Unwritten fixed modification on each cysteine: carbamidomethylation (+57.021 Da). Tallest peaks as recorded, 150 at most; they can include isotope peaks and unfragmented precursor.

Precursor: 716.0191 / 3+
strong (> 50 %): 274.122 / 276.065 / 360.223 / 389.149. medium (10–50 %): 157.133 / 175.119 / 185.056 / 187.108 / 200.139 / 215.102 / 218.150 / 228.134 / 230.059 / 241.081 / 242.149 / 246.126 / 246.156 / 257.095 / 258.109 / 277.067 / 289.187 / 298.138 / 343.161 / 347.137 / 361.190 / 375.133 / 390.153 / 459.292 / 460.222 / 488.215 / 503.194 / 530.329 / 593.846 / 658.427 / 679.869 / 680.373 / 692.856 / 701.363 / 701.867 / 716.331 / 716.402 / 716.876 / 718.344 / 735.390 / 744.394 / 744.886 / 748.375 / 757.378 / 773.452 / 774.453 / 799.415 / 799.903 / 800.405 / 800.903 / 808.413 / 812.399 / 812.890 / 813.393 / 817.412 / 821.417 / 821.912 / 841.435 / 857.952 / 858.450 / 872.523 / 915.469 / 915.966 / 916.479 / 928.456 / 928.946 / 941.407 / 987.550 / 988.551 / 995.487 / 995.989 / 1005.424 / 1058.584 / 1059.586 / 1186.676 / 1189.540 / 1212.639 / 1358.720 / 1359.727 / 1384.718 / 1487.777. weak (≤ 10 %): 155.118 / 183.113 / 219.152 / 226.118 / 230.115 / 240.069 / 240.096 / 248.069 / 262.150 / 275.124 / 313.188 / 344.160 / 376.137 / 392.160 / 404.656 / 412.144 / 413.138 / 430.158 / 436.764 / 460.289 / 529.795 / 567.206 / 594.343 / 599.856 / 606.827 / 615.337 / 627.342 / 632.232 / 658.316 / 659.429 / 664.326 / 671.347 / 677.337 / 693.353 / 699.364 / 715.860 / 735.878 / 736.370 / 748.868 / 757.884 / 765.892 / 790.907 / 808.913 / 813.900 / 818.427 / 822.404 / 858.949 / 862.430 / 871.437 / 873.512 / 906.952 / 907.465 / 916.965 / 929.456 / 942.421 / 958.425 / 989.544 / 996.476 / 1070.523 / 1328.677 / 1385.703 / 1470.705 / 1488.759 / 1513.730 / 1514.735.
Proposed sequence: unidentified

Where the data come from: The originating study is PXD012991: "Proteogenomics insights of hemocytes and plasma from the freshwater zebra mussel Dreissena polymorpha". Sampled organism(s): Dreissena polymorpha. Proteolysis: trypsin. For these measurements the instrument was Q Exactive.